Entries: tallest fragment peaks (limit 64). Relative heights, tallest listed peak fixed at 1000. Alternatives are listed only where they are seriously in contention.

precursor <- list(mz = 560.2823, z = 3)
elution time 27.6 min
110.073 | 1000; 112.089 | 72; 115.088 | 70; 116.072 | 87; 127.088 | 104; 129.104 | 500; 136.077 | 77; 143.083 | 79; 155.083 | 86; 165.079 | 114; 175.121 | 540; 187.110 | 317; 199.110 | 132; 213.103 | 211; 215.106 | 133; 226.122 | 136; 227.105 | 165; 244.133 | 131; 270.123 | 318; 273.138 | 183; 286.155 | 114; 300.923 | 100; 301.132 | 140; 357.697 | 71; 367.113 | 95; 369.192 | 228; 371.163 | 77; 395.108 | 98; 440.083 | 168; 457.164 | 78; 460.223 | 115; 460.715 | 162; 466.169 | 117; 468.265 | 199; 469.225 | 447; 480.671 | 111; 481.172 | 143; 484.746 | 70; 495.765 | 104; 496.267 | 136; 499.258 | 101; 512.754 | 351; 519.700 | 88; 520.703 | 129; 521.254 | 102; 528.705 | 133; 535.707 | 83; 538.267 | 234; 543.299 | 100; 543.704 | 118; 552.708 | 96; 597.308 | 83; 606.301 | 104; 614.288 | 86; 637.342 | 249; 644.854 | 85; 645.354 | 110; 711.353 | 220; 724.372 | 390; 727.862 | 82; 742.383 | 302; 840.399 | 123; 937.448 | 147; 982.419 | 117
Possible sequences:
#1 DKKPDSAPENEVVGHG - 0.99
Modifications: none | Chemical formula: C70H111N21O27 | Calculated monoisotopic mass: 1677.7958 Da | Precursor error: +17.4 ppm | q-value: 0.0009 | Source protein: Uncharacterized protein (C122C_0369, A0ABM9V1W5) | Termini: one end was not made by the enzyme | Order taken from the database: D1-K2, K3-A7, H15-G16
Marked peaks: 110.073 immonium H, 213.103 y2, 226.122 b2-H2O, 227.105 b2-NH3, 244.133 b2, 270.123 y3, 369.192 y4, 371.163 internal PDSA, 460.223 y9-H2O 2+, 460.715 y9-NH3 2+, 468.265 y5, 469.225 y9 2+, 484.746 b9 2+, 597.308 y6, 711.353 y7, 724.372 b7-H2O, 742.383 b7, 840.399 y8, 937.448 y9

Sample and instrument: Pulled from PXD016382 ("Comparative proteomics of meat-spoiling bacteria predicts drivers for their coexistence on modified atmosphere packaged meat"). Sample conditions: material: bacterial cells; medium: meat simulation medium; time: exponential growth phase. Peptides were produced with trypsin as the protease. Setup: Q Exactive HF-X, HCD.